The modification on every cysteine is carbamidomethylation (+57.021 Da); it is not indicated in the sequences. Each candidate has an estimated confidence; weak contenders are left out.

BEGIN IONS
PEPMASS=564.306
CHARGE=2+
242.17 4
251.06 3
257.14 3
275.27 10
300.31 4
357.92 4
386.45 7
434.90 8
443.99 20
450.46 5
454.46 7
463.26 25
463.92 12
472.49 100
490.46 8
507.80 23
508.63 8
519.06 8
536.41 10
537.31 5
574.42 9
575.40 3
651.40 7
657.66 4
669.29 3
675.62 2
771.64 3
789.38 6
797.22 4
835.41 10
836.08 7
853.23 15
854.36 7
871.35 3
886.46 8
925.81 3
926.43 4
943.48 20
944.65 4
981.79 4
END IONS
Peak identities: 275.27 y2; 574.42 y5; 789.38 y7; 886.46 y8; 443.99 y8++; 943.48 y9; 472.49 y9++; 507.80 y10++; 242.17 b3; 651.40 b7; 853.23 b9; 257.14 y2-H2O; 926.43 y9-NH3; 463.26 y9-H2O++; 536.41 b6-H2O; 835.41 b9-H2O; 575.40 y5 isotope; 854.36 b9 isotope; 944.65 y9 isotope
Plausible peptides:
#1 LAGPNTPSDKK (prob. 0.99)
Molecular formula: C48H82N14O17
Calculated mass: 1126.5982 Da
Intensity explained: 72%
Bonds covered: 7 of 10
Protein: Penicillin-binding protein 1A/1B (ponA, P39793)
Protein's organism: Bacillus subtilis
Order not shown by the fragments: N5-T6, S8-D9

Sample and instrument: Organism(s): Bacillus subtilis subsp. subtilis str. 168. Recorded for this sample: strain: 168; material: cells; medium: LB; extract: anti-FLAG affinity pull-down, in-gel tryptic digest. Cleaved with trypsin. The instrument was Q Exactive Plus. MS2 resolution: low (0.5 m/z tolerance).